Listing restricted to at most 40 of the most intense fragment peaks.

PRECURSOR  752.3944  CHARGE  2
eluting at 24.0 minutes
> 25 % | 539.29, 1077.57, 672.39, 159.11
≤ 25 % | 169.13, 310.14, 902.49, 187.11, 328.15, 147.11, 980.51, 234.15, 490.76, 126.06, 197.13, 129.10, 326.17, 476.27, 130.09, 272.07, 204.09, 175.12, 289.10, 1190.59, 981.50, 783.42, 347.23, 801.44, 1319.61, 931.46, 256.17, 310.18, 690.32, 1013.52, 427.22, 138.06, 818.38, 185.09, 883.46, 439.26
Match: (ac)-TSPVPPTHQEAGLK (probable, 90%)
Mods: acetylation on the N-terminus | Molecular formula: C66H106N18O22 | Error: +0.9 ppm | Bond coverage: 5 of 13 | Order taken from the database: T1-P3, T7-L13
Peak labels:
- 539.29: y(10)++
- 1077.57: y(10)
- 169.13: int PV-CO
- 310.14: b(3)-H2O
- 328.15: b(3)
- 147.11: y(1)
- 980.51: y(9)
- 490.76: y(9)++
- 197.13: int PV
- 129.10: y(1)-H2O
- 130.09: y(1)-NH3
- 690.32: int PPTHQE
- 427.22: b(4)
- 185.09: int SP
- 883.46: y(8)
Apparently also in the isolation window: SVEC(cam)QTEPVEISK [z=2] - b(2) 187.11, y(2) 234.15, y(3) 347.23, y(4) 476.27, y(6) 672.39, y(7) 801.44, y(8) 902.49, y(11) 1319.61

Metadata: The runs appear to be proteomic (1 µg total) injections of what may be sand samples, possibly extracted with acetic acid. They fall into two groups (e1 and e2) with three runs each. The protein sample was treated with trypsin for digestion. These are HCD spectra.